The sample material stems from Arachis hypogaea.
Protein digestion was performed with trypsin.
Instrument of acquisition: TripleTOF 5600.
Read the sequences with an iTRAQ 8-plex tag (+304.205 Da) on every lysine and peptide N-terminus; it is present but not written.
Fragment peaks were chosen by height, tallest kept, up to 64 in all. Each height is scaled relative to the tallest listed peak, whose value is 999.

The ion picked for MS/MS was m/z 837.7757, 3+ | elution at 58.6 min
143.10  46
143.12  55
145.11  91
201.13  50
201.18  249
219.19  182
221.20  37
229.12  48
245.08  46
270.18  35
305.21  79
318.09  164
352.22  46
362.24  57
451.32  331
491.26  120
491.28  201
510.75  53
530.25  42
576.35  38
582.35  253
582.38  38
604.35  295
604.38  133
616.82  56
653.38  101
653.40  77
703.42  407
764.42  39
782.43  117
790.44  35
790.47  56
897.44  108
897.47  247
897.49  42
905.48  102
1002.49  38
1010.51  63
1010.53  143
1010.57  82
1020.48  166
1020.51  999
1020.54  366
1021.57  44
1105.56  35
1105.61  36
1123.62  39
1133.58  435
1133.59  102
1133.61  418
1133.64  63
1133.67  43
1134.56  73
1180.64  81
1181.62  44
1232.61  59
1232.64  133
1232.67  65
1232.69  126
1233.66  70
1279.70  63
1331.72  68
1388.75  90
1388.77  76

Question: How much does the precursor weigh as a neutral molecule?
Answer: Taking the proton mass 1.00728 off the m/z and then multiplying by 3 gives 2510.305 Da.

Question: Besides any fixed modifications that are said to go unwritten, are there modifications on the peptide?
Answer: None to report.

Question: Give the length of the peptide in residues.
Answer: The peptide is 18 residues long.

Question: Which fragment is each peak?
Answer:
  451.32 y1
  582.35 y2
  653.40 y3
  782.43 y4
  897.47 y5
  1010.53 y6
  1123.62 y7
  1180.64 y8
  1279.70 y9
  362.24 b1
  491.28 b2
  604.35 b3
  703.42 b4
  790.47 b5
  905.48 b6
  1020.51 b7
  1133.59 b8
  1232.67 b9
  1331.72 b10
  1388.75 b11
  764.42 y4-H2O
  1105.61 y7-H2O
  1002.49 b7-H2O
  576.35 a3
  229.12 int. DL
  318.09 int. SDD
  305.21 intact tag

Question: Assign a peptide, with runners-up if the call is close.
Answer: GELVSDDLVVGIIDEAMK
Certainty: 99%
Runners-up: nothing close

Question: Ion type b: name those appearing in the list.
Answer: b1, b2, b3, b4, b5, b6, b7, b8, b9, b10 and b11.

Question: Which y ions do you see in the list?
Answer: y1, y2, y3, y4, y5, y6, y7, y8 and y9.